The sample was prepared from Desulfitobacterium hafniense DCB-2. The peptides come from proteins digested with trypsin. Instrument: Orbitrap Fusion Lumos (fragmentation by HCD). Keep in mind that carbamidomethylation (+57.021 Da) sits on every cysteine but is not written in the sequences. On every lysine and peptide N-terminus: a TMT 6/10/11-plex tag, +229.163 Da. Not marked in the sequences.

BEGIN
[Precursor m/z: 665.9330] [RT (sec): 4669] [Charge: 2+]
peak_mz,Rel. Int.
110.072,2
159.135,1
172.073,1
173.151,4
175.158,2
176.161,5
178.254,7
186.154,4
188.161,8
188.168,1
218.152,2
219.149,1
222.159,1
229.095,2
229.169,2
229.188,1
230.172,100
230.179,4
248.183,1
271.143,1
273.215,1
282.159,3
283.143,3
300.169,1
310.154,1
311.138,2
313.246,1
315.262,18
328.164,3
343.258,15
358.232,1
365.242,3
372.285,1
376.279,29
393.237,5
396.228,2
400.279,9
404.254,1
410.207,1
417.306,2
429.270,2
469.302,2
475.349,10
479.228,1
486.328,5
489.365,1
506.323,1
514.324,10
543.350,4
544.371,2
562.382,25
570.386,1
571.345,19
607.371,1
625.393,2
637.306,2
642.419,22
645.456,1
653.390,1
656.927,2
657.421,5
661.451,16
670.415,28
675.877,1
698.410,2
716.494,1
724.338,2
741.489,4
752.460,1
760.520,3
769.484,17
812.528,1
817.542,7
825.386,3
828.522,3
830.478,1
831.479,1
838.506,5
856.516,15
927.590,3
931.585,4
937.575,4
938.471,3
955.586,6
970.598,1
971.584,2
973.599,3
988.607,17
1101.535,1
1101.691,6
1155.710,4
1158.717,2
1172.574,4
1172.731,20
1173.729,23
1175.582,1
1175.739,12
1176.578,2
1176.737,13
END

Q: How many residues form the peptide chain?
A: Number of residues: 9.

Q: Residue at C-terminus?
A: K = lysine.

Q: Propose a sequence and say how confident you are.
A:
- IGNGVVSVK, probability 0.99

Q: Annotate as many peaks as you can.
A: 172.07 is internal GN | 229.10 is internal GNG | 230.17 is intact tag | 271.14 is internal NGV | 315.26 is a1 | 328.16 is internal GNGV | 343.26 is b1 | 372.29 is a2 | 376.28 is y1 | 400.28 is b2 | 475.35 is y2 | 486.33 is a3 | 514.32 is b3 | 543.35 is a4 | 544.37 is y3-H2O | 562.38 is y3 | 571.35 is b4 | 642.42 is a5 | 653.39 is b5-NH3 | 656.93 is p-H2O++ | 657.42 is p-NH3++ | 661.45 is y4 | 670.42 is b5 | 741.49 is a6 | 752.46 is b6-NH3 | 760.52 is y5 | 769.48 is b6 | 817.54 is y6 | 828.52 is a7 | 838.51 is b7-H2O | 856.52 is b7 | 927.59 is a8 | 931.59 is y7 | 937.58 is b8-H2O | 955.59 is b8 | 970.60 is y8-H2O | 971.58 is y8-NH3 | 988.61 is y8

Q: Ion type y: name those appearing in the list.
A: y1, y2, y3, y4, y5, y6, y7 and y8.

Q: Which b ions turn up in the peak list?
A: b1, b2, b3, b4, b5, b6, b7 and b8.